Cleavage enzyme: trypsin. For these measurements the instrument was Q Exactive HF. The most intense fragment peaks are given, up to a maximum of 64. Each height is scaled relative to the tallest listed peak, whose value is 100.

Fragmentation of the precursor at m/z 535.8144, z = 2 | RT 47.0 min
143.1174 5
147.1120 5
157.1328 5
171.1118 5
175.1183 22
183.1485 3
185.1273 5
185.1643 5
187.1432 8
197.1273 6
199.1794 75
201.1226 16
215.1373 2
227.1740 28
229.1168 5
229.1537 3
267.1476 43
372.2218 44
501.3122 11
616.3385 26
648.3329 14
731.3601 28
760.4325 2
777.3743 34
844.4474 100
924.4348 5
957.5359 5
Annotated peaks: 175.12: y1, 501.31: y4, 616.34: y5, 731.36: y6, 844.45: y7, 957.54: y8, 227.17: b2, 199.18: a2, 201.12: int ID-CO, 229.12: int ID
Sequences that fit: {"IIIDDVNLR": "99%"}
Mods: none | Chemical formula: C47H83N13O15 | Theoretical neutral mass: 1069.6132 Da | Bond coverage: 6 of 8 | Observed mass: 1069.614 Da | Residues whose order the peaks leave open: V6-L8